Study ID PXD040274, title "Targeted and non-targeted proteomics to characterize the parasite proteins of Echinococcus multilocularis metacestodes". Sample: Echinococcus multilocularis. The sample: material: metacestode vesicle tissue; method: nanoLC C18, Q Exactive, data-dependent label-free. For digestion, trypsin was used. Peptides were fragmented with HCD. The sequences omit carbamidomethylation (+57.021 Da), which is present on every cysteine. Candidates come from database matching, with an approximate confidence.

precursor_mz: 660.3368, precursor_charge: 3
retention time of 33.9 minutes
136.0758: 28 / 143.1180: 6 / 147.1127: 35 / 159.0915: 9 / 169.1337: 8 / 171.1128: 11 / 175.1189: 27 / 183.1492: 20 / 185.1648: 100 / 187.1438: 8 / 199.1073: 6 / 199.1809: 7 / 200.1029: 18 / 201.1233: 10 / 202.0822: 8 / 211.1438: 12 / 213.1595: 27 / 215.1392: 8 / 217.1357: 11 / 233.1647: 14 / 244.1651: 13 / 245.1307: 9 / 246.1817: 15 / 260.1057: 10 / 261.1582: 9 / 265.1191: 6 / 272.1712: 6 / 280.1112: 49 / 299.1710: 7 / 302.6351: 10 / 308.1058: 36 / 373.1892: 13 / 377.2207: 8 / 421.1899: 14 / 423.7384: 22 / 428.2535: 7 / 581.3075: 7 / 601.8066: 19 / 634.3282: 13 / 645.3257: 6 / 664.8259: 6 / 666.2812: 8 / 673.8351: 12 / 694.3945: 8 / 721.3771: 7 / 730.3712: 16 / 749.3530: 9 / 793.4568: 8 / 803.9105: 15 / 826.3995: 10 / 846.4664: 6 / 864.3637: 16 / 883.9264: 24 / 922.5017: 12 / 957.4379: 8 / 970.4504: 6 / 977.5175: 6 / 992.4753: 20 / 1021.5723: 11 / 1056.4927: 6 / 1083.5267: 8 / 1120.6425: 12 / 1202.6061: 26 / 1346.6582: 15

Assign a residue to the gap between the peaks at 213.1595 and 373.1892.
The gap amounts to 160.0297; the matching residue is cysteine (C) with carbamidomethylation at residue mass 160.0306.

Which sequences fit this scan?
IVCFIGSPIKDDGAEMVK (very strong)

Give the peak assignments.
143.12 = internal IG-CO, 147.11 = y1, 171.11 = internal IG, 183.15 = internal PI-CO, 185.16 = a2, 211.14 = internal PI, 213.16 = b2, 233.16 = internal FI-CO, 246.18 = y2, 260.11 = internal VC, 261.16 = internal FI, 280.11 = internal CF-CO, 308.11 = internal CF, 373.19 = b3, 377.22 = y3, 421.19 = internal CFI, 601.81 = y11++, 634.33 = y6, 645.33 = y12++, 664.83 = b12-NH3++, 673.84 = y13++, 721.38 = y14-H2O++, 730.37 = y14++, 749.35 = y7, 803.91 = y15++, 864.36 = y8, 883.93 = y16++, 992.48 = y9, 1202.61 = y11, 1346.66 = y13